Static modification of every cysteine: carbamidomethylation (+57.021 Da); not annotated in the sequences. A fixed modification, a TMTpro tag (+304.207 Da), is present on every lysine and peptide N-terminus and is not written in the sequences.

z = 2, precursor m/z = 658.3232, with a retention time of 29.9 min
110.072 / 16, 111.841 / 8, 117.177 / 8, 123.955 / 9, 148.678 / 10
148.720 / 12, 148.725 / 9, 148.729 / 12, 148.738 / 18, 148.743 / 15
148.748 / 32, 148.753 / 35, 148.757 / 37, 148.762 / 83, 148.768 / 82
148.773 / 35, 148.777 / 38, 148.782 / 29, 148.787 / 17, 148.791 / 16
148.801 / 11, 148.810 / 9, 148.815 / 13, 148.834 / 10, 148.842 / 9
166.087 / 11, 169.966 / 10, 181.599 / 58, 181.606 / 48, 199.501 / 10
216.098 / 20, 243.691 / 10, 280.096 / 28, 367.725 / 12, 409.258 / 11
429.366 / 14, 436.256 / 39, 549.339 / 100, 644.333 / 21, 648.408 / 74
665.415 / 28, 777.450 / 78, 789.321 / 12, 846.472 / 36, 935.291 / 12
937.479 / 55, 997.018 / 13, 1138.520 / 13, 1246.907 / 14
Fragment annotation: 280.096 -> y2 +M(ox)N, 436.256 -> b1 +M, 549.339 -> b2 +I, 648.408 -> b3 +V, 777.450 -> b4 +E, 937.479 -> b5 +C, 216.098 -> y2-CH4SO
Proposed peptide: MIVECVM(ox)N
Certainty: 99%
Other contenders: nothing close
Theoretical neutral mass: 1314.6307 Da | Error: +0.9 ppm | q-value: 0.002 | From protein: Fatty acid-binding protein 5 (Fabp5, Q05816) | Species: Mus musculus | Neutral mass: 1314.632 Da

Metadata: The sample originates from Mus musculus. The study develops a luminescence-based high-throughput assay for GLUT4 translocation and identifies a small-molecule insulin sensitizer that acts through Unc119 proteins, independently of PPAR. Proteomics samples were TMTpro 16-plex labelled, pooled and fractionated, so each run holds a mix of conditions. Recorded for this sample: multiplex: pooled TMTpro-16plex channels of mixed experimental conditions. Digestion was done with trypsin. Spectra were recorded on Orbitrap Eclipse using HCD fragmentation.